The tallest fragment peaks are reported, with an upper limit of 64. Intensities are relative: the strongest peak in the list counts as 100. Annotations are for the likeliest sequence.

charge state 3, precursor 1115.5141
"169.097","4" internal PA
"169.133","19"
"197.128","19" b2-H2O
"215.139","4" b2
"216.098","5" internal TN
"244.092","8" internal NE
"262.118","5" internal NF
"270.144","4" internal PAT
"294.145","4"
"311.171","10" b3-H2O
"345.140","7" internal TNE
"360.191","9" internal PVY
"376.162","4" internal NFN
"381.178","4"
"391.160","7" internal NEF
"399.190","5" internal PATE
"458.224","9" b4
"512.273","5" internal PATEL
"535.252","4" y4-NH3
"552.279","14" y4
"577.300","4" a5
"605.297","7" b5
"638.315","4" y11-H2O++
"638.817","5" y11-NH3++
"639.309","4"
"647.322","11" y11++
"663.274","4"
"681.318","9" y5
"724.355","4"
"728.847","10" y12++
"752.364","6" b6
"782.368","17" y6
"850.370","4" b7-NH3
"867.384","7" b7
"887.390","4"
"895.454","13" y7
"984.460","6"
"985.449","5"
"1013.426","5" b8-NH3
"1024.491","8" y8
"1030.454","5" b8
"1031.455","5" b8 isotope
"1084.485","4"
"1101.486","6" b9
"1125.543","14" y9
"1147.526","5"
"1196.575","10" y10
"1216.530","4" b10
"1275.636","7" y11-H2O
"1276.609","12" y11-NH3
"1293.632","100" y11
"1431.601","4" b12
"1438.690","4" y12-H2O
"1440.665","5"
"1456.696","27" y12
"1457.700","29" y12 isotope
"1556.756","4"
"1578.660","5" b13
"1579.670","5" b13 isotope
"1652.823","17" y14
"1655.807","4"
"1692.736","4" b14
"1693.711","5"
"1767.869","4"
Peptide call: LTNEFFDYADTNFNPVYPATELTENQYK
P(correct): 0.99
Modifications: none | Molecular formula: C153H214N34O51 | Theoretical neutral mass: 3343.5197 Da | Precursor error: +0.2 ppm | Cleavages seen: 20 of 27 | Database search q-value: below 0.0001 | Species: Bdellovibrio bacteriovorus

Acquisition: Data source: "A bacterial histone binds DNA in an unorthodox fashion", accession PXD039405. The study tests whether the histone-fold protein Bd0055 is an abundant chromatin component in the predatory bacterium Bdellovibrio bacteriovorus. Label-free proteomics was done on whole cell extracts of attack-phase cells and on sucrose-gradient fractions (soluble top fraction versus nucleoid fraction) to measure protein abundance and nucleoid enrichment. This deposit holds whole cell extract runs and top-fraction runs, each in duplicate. Conditions of this sample: organism: Bdellovibrio bacteriovorus; material: cells; extract: whole cell extract; method: Q Exactive, HCD, 120 min gradient. The protease here was trypsin. Tandem mass spectra were obtained by HCD.